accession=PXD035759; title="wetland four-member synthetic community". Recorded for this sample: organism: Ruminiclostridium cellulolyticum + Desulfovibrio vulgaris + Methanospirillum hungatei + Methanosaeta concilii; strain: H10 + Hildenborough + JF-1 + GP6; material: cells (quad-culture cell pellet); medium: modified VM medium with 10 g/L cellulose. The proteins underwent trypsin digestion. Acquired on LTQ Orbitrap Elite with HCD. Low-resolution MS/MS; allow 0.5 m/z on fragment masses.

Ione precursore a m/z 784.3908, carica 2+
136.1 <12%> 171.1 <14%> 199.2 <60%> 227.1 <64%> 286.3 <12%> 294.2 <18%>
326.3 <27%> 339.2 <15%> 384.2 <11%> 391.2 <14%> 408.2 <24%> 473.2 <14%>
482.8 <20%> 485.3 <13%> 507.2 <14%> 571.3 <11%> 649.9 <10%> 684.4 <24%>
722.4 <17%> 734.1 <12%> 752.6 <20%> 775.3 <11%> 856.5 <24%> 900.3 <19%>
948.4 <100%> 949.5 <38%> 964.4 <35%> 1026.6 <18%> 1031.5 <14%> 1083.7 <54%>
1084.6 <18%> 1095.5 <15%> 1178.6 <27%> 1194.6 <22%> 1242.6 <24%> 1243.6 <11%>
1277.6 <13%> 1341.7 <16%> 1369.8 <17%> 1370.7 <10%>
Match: TPSAQGGIGDLYNFK
Match confidence: confident
Other candidates: n/a
PTMs: none
Formula: C70H106N18O23
Error: -0.5 ppm
Explained intensity: 44%
Backbone bonds with an ion: 10 of 14
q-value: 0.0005
Peptide ends: one end was not made by the enzyme
Peaks accounted for: 136.1 (imm. Y) | 171.1 (a2) | 199.2 (b2) | 286.3 (b3) | 294.2 (y2) | 339.2 (b4-H2O) | 391.2 (y3-NH3) | 408.2 (y3) | 485.3 (b5) | 571.3 (y4) | 684.4 (y5) | 734.1 (y14^2) | 775.3 (precursor-H2O^2) | 856.5 (y7) | 1026.6 (y9) | 1083.7 (y10) | 1084.6 (y10 M+1) | 1194.6 (y11-NH3) | 1369.8 (y13) | 1370.7 (y13 M+1)